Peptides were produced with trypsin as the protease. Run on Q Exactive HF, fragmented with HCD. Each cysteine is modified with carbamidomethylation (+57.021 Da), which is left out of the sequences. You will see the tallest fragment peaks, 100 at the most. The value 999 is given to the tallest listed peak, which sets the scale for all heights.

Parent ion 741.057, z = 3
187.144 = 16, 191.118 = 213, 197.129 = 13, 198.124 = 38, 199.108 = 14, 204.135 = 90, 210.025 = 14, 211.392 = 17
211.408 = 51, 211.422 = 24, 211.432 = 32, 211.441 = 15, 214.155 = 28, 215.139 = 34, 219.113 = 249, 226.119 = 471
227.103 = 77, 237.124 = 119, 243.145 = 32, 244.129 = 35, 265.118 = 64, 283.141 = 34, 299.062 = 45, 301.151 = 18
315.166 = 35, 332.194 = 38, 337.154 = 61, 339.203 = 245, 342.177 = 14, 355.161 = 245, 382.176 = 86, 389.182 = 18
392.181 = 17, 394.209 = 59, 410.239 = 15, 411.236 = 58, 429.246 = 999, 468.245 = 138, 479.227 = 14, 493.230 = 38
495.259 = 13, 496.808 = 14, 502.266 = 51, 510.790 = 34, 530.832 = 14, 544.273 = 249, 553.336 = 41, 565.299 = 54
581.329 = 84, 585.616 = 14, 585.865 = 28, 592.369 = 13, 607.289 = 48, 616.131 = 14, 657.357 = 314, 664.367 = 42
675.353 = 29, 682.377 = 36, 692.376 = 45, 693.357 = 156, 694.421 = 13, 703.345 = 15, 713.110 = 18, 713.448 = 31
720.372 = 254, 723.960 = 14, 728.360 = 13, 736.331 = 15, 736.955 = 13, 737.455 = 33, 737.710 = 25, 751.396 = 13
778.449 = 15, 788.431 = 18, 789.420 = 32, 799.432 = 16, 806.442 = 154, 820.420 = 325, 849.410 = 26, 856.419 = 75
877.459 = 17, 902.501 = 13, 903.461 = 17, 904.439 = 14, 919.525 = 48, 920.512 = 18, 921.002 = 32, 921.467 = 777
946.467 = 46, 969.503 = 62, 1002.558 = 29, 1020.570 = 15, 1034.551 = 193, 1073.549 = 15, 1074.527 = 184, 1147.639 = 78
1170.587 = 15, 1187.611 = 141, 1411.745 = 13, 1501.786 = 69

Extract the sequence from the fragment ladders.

The precursor, m/z 741.057 with charge state 3+, has neutral mass 2220.149 Da.

y ions in order from the C-terminus, measured from water plus a proton (19.018):
y2 204.135: +185.117 = a gap that could be G + K
y3 332.194: +128.059 = Q
y4 429.246: +97.052 = P
y5 544.273: +115.027 = D
y6 657.357: +113.084 = L/I
y7 820.420: +163.063 = Y
y8 921.467: +101.047 = T
y9 1034.551: +113.084 = L/I
y10 1147.639: +113.088 = L/I
y 1501.786: +354.147 = residues not identified by this step
Spacing between the final y ion and MH+: 719.37 = residues not identified by this step

b ladder as read from the N-terminus, with a proton (1.007) as the base:
b2 219.113: +218.106 = a gap that could be A + F
b3 382.176: +163.063 = Y
b4 479.227: +97.051 = P
b5 607.289: +128.062 = Q
b6 720.372: +113.083 = L/I
b8 946.467: +226.095 = a gap that could be E + P
b9 1074.527: +128.060 = Q
b10 1187.611: +113.084 = L/I

Result: [218.106 Da]YPQL[226.095 Da]QLLTYLDPQ[185.117 Da], incomplete where a mass is shown. Leu and Ile weigh the same, so both are written L.

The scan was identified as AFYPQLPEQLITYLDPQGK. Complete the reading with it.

218.106 = AF (calculated 218.106)
226.095 = PE (calculated 226.095)
185.117 = GK (calculated 185.116)
Its calculated mass is 2220.147 Da, and the precursor gives 2220.149.

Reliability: high, 99%
Fragment ions: 187.144 -> internal IT-28, 191.118 -> a2, 197.129 -> internal IT-18, 198.124 -> internal PQ-28, 199.108 -> internal PE-28, 204.135 -> y2, 215.139 -> internal IT, 219.113 -> b2, 226.119 -> internal PQ, 227.103 -> internal PE, 237.124 -> internal TY-28, 265.118 -> internal TY, 283.141 -> internal PQG, 315.166 -> y3-17, 332.194 -> y3, 339.203 -> internal PQL, 355.161 -> internal PEQ, 382.176 -> b3, 389.182 -> internal YPQ, 392.181 -> internal YLD, 411.236 -> y4-18, 429.246 -> y4, 468.245 -> internal QLPE, 479.227 -> b4, 493.230 -> internal TYLD, 502.266 -> internal YPQL, 544.273 -> y5, 565.299 -> internal PQLPE, 581.329 -> internal PEQLI, 607.289 -> b5, 657.357 -> y6, 682.377 -> internal PEQLIT, 692.376 -> a6, 693.357 -> internal PQLPEQ, 703.345 -> b6-17, 720.372 -> b6, 751.396 -> y13(2+), 799.432 -> y14-17(2+), 820.420 -> y7, 903.461 -> y8-18, 904.439 -> y8-17, 921.467 -> y8, 946.467 -> b8, 1034.551 -> y9, 1074.527 -> b9, 1147.639 -> y10, 1170.587 -> b10-17, 1187.611 -> b10, 1501.786 -> y13